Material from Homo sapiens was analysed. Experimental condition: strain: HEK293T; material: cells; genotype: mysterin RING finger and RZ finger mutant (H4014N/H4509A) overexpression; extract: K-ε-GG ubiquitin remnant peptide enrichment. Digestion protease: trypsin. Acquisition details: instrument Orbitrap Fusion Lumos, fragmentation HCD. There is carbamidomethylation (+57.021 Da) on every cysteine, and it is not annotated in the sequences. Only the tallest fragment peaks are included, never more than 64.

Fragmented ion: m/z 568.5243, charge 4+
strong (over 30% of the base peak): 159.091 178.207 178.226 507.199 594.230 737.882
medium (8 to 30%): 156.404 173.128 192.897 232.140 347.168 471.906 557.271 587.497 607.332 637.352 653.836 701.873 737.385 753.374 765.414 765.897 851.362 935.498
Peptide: EFLAHSAK[+114.0429]VHSVAWSCDGR (probable, 90%)
Mods: a diglycine remnant of ubiquitin on K8 | Mass error: +1.3 ppm | Intensity explained: 43% | Cleavages seen: 4 of 18 | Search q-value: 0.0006 | Protein: THO complex subunit 3 (THOC3, Q96J01) | Position in protein: 50-68 | Species: Homo sapiens | Measured neutral mass: 2270.068 Da | Residues whose order the peaks leave open: E1-W14, G18-R19
Assignments:
594.230 y5
507.199 y4
159.091 imm W
737.882 b13-NH3²⁺
347.168 y3
232.140 y2
737.385 b13-H2O²⁺
701.873 b12-H2O²⁺